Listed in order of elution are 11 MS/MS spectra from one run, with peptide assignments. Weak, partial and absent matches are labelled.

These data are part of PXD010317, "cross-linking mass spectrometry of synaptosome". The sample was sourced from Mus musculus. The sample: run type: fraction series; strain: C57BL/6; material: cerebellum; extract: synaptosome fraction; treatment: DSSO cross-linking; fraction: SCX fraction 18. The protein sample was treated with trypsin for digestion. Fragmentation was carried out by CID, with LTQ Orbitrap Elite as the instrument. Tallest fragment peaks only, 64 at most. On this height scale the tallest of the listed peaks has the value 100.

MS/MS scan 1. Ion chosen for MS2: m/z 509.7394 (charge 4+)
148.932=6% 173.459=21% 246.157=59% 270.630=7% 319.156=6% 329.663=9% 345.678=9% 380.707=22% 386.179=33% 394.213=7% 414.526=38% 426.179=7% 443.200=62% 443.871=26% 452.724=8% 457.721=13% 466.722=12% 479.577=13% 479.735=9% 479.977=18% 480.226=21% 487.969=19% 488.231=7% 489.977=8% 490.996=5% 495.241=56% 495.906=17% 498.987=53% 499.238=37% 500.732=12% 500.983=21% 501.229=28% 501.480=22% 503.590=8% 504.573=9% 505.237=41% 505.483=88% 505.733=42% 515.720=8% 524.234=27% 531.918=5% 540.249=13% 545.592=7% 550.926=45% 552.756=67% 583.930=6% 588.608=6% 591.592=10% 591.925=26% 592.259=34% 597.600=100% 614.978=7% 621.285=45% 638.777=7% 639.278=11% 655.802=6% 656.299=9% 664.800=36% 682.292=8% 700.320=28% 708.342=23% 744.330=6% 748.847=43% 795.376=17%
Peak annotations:
y2: 246.157
b5 2+: 270.630
b6 2+: 319.156
y7 2+: 380.707
b3: 386.179
y12 3+: 414.526
b13 3+: 426.179
b4: 443.200
b9 2+: 466.722
y10 2+: 495.241
precursor-H2O 4+: 505.237
precursor-NH3 4+: 505.483
precursor-NH3 4+ M+1: 505.733
b10-NH3 2+: 515.720
b10 2+: 524.234
y16 3+: 531.918
b5: 540.249
y17 3+: 550.926
y11 2+: 552.756
b18 3+: 597.600
y12 2+: 621.285
y13-H2O 2+: 655.802
y13-H2O 2+ M+1: 656.299
y13 2+: 664.800
y14 2+: 700.320
b7: 708.342
y15 2+: 748.847
b8: 795.376
Peptide: [Carbamyl]-RADGPPASHDGGDRSAAEAR
Estimated confidence: tentative, 45%

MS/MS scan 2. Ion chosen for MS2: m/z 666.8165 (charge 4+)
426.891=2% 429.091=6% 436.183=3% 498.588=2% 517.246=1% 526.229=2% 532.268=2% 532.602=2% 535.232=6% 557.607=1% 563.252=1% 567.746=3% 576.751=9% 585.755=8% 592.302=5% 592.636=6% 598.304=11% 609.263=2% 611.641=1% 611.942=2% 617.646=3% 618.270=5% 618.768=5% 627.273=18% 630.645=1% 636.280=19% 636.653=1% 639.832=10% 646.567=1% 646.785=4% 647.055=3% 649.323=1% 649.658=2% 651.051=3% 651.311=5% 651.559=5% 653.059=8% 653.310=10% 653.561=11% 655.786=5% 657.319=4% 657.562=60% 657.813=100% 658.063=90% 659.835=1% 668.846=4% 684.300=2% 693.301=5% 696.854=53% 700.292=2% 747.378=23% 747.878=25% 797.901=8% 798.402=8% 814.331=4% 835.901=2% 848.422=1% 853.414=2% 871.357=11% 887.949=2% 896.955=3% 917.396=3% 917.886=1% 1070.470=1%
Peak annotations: -
Peptide: unknown

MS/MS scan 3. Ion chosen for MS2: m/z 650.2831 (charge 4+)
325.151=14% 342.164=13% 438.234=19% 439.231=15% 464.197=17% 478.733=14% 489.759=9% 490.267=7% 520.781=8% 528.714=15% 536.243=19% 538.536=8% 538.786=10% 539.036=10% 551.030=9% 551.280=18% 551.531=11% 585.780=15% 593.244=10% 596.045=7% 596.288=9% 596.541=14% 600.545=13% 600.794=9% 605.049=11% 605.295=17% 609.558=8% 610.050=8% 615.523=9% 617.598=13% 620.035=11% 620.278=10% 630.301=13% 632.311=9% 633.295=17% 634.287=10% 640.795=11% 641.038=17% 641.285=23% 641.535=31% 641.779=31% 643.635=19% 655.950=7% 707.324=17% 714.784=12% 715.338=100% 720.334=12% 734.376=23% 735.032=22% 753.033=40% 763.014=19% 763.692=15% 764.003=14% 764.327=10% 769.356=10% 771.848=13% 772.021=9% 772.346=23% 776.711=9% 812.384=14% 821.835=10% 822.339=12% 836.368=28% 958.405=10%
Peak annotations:
b6 2+: 342.164
b4: 439.231
b8 2+: 464.197
y9 2+: 478.733
b9 2+: 528.714
y10 2+: 536.243
y11 2+: 585.780
b10 2+: 593.244
y6: 633.295
precursor-CH4SO 4+: 634.287
y12-H2O 2+: 641.285
y12-NH3 2+: 641.779
b17 3+: 655.950
y13 2+: 707.324
b12 2+: 714.784
y7: 720.334
b13 2+: 764.327
y14 2+: 771.848
y14 2+ M+1: 772.346
b14 2+: 821.835
b14 2+ M+1: 822.339
y15 2+: 836.368
y17 2+: 958.405
Peptide: THVTPM[Oxidation]DEEENEVN[Deamidated]HVSGGQESR
Estimated confidence: good, 85%
Alternative assignments: THVTP[Oxidation]MDEEENEVN[Deamidated]HVSGGQESR (speculative, 5%)

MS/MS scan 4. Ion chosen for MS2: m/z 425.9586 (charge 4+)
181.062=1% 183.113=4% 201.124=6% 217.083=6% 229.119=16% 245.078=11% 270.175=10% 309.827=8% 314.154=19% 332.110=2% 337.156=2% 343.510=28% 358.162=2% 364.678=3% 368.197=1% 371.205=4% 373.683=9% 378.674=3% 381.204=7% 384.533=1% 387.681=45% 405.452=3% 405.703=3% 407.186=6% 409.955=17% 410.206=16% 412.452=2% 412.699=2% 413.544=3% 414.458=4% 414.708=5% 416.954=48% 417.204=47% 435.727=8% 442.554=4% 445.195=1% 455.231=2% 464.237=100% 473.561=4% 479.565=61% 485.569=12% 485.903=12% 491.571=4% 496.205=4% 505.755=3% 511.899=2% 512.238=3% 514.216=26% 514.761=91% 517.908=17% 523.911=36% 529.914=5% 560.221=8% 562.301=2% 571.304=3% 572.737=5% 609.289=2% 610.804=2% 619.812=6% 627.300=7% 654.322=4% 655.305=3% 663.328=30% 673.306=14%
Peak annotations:
a2: 201.124
int ES: 217.083
b2: 229.119
int DE: 245.078
y4 2+: 270.175
y8 3+: 309.827
int DES: 332.110
y9 3+: 343.510
b3: 358.162
y6 2+: 371.205
y10 3+: 381.204
y7 2+: 435.727
b4: 445.195
y8-H2O 2+: 455.231
y8 2+: 464.237
y13 3+: 491.571
y9-H2O 2+: 505.755
y9 2+: 514.761
y14 3+: 529.914
b5: 560.221
y10-H2O 2+: 562.301
y10 2+: 571.304
y11-H2O 2+: 619.812
y12-H2O 2+: 663.328
b6: 673.306
Peptide: IDESS[Formyl]LTGESDHVRK
Estimated confidence: fair, 75%
Alternative assignments: IDES[Formyl]SLTGESDHVRK (speculative, 15%)

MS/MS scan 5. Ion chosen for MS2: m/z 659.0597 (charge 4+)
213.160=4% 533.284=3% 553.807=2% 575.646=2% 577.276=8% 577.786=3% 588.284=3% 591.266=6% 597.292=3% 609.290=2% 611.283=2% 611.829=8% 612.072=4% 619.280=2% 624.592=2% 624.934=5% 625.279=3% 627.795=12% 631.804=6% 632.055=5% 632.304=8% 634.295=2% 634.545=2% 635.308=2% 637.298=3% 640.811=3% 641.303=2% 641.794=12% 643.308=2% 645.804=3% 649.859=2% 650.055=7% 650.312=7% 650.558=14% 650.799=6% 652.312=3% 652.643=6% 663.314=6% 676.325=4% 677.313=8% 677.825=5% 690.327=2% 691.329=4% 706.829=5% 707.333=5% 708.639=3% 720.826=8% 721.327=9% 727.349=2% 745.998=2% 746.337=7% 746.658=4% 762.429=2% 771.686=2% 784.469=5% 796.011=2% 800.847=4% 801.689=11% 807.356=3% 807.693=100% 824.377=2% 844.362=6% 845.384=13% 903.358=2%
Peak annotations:
b2: 213.160
b12-H2O 2+: 588.284
y10 2+: 591.266
b12 2+: 597.292
b13-H2O 2+: 631.804
b13-NH3 2+: 632.304
y24 4+: 634.295
y24 4+ M+1: 634.545
b13 2+: 640.811
y11 2+: 641.794
b14 2+: 676.325
y12 2+: 677.313
y13 2+: 720.826
y13 2+ M+1: 721.327
y21 3+: 745.998
b8: 762.429
y14 2+: 800.847
y23 3+: 807.693
y15 2+: 844.362
y24 3+: 845.384
Peptide: VLGQLHGGPSSC[Carbamidomethyl]SATGTNRS[Formyl]DQYGR
Estimated confidence: speculative, 15%
Alternative assignments: VLGQLHGGPSSC[Carbamidomethyl]SAT[Formyl]GTNRSDQYGR (speculative, 10%); VLGQLHGGPSSC[Carbamidomethyl]SATGT[Formyl]NRSDQYGR (speculative, 10%)

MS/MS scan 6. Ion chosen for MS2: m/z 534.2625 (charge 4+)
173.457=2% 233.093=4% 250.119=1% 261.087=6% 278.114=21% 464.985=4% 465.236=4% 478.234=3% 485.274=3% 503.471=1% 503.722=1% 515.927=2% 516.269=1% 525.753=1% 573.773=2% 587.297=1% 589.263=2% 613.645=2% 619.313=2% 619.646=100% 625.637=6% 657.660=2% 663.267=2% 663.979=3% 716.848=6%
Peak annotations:
a2: 250.119
b2-NH3: 261.087
b2: 278.114
y16 4+: 464.985
y16 4+ M+1: 465.236
y12 3+: 478.234
y13 3+: 515.927
y15 3+: 587.297
b5: 589.263
y16 3+: 619.646
y17 3+: 657.660
y12 2+: 716.848
Peptide: YNPN[Deamidated]VLPVQC[Carbamidomethyl]TGKRDEDK
Estimated confidence: good, 85%

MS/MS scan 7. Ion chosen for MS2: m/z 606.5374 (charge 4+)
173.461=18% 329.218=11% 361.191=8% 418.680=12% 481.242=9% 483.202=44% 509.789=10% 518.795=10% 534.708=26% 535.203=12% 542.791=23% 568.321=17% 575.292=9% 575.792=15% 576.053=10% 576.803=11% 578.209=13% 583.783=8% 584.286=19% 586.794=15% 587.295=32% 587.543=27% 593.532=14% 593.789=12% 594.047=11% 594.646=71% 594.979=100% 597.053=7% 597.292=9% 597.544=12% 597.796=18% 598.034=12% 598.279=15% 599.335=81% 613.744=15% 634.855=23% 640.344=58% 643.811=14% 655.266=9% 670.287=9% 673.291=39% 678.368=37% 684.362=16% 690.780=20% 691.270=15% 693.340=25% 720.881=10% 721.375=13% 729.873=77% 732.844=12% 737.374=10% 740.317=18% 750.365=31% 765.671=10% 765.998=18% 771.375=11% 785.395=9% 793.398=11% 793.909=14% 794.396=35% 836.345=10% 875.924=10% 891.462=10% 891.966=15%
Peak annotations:
b7 2+: 418.680
b8 2+: 483.202
b9 2+: 534.708
y10 2+: 542.791
y16 3+: 584.286
y11 2+: 599.335
b11 2+: 613.744
y12 2+: 634.855
b12 2+: 670.287
b6: 673.291
y13 2+: 678.368
y14 2+: 729.873
y15-H2O 2+: 785.395
y15 2+: 794.396
b7: 836.345
y16 2+: 875.924
Peptide: RDQSGEYECSALNDVAAPDVRK
Estimated confidence: good, 90%

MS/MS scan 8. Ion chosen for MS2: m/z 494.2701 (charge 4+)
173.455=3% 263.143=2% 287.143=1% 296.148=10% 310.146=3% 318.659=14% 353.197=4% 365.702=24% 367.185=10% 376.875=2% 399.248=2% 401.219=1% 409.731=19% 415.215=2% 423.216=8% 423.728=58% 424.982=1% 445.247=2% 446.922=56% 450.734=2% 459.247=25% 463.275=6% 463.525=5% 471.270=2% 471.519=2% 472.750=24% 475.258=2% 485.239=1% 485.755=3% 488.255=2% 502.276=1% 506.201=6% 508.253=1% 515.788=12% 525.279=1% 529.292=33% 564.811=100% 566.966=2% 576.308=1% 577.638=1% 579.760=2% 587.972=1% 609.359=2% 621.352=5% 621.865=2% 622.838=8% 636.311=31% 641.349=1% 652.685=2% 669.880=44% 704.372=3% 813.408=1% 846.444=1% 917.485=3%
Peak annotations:
b6-NH3 2+: 310.146
b6 2+: 318.659
y9 3+: 353.197
y6 2+: 365.702
b7 2+: 367.185
y10 3+: 376.875
b8-NH3 2+: 415.215
y7 2+: 423.216
b8 2+: 423.728
y12 3+: 446.922
b9-NH3 2+: 450.734
b9 2+: 459.247
y8 2+: 472.750
b5: 508.253
b10 2+: 515.788
y9 2+: 529.292
y10 2+: 564.811
int PLAIVD: 609.359
y11 2+: 621.352
b12 2+: 622.838
b6: 636.311
y12 2+: 669.880
b8: 846.444
b9: 917.485
Peptide: AGHELQPLAIVDQRPSSR
Estimated confidence: good, 90%

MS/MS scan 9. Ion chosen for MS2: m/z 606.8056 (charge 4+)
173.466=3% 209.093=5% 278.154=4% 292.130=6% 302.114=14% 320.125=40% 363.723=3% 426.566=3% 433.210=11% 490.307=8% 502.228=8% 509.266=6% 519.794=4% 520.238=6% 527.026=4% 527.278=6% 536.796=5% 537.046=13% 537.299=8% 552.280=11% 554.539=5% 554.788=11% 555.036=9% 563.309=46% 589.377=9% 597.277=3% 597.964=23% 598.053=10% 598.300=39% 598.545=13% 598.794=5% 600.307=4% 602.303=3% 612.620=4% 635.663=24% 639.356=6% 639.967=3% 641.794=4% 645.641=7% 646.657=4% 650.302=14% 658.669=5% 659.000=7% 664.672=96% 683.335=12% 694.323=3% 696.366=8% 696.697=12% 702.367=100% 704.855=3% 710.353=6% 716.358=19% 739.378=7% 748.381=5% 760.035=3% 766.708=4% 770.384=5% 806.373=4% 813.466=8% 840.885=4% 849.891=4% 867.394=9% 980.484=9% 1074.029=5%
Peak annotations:
y2: 278.154
a2: 292.130
b2-H2O: 302.114
b2: 320.125
y6 2+: 363.723
b3: 433.210
y4: 490.307
b4-H2O: 502.228
y13 3+: 509.266
y9 2+: 519.794
b4: 520.238
y18 4+: 527.026
y18 4+ M+1: 527.278
y14 3+: 552.280
y10 2+: 563.309
y5: 589.377
y15 3+: 597.964
y15 3+ M+1: 598.300
precursor-H2O 4+: 602.303
b15 3+: 612.620
y16 3+: 635.663
b10-NH3 2+: 641.794
b16 3+: 645.641
b10 2+: 650.302
y17 3+: 664.672
b17 3+: 683.335
y18 3+: 702.367
b18 3+: 716.358
b19 3+: 760.035
b6: 770.384
b13 2+: 806.373
y7: 813.466
b14-H2O 2+: 840.885
b14 2+: 849.891
b18 2+: 1074.029
Peptide: [Formyl]-YQLSIHEREDSPQSHVLVMK
Estimated confidence: fair, 80%

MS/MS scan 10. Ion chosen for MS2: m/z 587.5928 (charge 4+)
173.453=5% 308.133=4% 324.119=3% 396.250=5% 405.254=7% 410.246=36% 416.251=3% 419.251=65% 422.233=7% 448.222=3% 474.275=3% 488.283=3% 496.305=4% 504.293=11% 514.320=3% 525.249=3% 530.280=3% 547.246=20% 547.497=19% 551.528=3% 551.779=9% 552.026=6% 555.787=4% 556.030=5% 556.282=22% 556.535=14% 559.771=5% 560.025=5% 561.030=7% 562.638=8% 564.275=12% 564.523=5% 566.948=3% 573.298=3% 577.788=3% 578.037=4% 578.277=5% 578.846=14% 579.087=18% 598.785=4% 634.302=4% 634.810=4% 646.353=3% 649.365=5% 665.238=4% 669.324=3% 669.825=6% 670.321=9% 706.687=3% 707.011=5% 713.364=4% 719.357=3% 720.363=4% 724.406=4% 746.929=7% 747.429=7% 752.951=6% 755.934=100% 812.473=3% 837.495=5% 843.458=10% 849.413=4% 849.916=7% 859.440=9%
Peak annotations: -
Peptide: unassigned

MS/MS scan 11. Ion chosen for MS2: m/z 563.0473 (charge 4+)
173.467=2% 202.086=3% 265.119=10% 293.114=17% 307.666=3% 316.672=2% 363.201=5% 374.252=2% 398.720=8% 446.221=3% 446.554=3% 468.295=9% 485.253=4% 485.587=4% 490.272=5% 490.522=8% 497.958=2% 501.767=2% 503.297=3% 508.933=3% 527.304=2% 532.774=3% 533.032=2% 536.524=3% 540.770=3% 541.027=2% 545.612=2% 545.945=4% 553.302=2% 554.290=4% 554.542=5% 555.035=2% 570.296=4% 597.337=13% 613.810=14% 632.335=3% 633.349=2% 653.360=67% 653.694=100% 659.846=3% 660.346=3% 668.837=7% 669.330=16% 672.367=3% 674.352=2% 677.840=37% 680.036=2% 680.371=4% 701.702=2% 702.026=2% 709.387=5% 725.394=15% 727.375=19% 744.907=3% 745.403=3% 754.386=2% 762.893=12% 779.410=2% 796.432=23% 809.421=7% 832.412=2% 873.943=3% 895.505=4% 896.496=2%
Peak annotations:
y5-H2O 2+: 307.666
y5 2+: 316.672
b6 2+: 363.201
y3: 374.252
b7 2+: 398.720
b4: 468.295
y13 3+: 485.253
y13 3+ M+1: 485.587
y9 2+: 501.767
y4: 503.297
y14 3+: 508.933
y10 2+: 570.296
b5: 597.337
y11 2+: 613.810
y5: 632.335
b12 2+: 659.846
b12 2+ M+1: 660.346
y12-H2O 2+: 668.837
y12-NH3 2+: 669.330
y12 2+: 677.840
b13 2+: 709.387
b6: 725.394
y13 2+: 727.375
b14 2+: 744.907
b14 2+ M+1: 745.403
y14-NH3 2+: 754.386
y14 2+: 762.893
b7-NH3: 779.410
b7: 796.432
b15 2+: 809.421
y7: 832.412
b16 2+: 873.943
b8: 895.505
Peptide: [Formyl]-LRGIEQAVQSHAVAEEEARK
Estimated confidence: tentative, 60%